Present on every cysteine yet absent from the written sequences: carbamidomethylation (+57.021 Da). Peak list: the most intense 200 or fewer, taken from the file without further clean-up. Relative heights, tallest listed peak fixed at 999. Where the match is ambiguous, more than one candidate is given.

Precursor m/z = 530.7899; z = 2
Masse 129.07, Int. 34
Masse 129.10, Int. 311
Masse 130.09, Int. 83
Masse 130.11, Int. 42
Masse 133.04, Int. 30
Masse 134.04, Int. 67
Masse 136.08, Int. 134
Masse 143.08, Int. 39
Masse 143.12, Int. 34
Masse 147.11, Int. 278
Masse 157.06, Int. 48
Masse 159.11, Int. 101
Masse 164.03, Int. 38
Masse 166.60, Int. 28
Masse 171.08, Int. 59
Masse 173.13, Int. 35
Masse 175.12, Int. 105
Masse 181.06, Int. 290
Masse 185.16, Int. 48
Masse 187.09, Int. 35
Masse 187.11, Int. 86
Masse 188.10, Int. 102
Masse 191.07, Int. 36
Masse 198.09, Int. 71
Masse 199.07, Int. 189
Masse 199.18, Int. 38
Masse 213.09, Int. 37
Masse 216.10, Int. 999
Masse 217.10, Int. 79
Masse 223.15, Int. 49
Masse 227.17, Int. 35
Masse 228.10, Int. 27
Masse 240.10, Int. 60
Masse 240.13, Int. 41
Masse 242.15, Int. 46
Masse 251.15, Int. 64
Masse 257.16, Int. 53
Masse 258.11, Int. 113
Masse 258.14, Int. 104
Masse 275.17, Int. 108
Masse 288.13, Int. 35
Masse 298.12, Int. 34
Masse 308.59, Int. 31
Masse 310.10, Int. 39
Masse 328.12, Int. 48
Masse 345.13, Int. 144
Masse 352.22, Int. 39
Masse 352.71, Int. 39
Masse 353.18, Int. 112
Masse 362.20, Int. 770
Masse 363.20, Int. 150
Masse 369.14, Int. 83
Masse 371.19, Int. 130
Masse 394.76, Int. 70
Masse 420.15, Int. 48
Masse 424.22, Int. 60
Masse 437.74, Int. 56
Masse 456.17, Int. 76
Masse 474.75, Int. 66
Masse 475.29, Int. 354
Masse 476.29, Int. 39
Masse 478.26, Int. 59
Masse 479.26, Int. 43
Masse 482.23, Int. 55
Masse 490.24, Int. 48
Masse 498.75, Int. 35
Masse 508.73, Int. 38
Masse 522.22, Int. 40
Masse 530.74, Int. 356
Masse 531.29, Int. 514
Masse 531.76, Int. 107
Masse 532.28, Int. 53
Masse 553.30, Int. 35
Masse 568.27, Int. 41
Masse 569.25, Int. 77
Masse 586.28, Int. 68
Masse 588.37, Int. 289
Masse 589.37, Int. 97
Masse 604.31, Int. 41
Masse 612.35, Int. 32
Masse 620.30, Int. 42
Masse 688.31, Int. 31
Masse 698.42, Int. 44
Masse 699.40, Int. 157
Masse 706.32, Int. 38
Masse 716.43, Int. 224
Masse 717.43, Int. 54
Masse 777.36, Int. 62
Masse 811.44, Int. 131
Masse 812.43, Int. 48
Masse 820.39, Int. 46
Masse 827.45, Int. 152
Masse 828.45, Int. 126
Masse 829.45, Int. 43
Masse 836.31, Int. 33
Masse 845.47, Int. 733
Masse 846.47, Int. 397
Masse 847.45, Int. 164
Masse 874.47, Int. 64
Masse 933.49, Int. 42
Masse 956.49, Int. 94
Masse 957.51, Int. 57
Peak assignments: y_1 (147.11), y_2 (275.17), y_3 (362.20), y_4 (475.29), y_5 (588.37), y_6 (716.43), y_7 (845.47), b_2 (216.10), b_5 (586.28), y_1-H2O (129.10), y_1-NH3 (130.09), y_2-H2O (257.16), y_2-NH3 (258.14), y_6-H2O (698.42), y_6-NH3 (699.40), y_7-H2O (827.45), y_8-NH3 (956.49), y_8-H2O(2+) (478.26), b_2-H2O (198.09), b_2-NH3 (199.07), b_3-NH3 (328.12), b_4-NH3 (456.17), b_5-H2O (568.27), b_5-NH3 (569.25), a_2 (188.10), int(QE-H2O) (240.10), int(QL) (242.15), int(QE) (258.11), int(EQL-H2O) (353.18), int(EQL) (371.19), y_1-H2O M+1 (130.11), b_2 M+1 (217.10), y_3 M+1 (363.20), y_4 M+1 (476.29), y_5 M+1 (589.37), y_6 M+1 (717.43), y_7-H2O M+1 (828.45), y_7 M+1 (846.47), y_8-NH3 M+1 (957.51)
Suggested sequence: SQEQLISQK (confidence 90%)
PTMs: none; Calculated mass: 1059.5560 Da; Error: +8.7 ppm; Backbone bonds with an ion: 7 of 8; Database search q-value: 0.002; Protein: Human/fission yeast MIS (MInichromosome Stability) homolog (mis-12, Q9N3R7); Position in protein: 154-162; Species: Caenorhabditis elegans; Residues whose order the peaks leave open: S1-Q2

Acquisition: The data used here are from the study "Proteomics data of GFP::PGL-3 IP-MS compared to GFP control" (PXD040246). The sample is from Caenorhabditis elegans. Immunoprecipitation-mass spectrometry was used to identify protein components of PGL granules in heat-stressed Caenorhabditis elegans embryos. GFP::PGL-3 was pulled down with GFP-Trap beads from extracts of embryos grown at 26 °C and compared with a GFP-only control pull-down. The sample: material: embryos; treatment: heat stress (26 °C); extract: GFP-Trap immunoprecipitation. Proteins were cut into peptides with trypsin. Data were collected with HCD fragmentation on Orbitrap Exploris 480.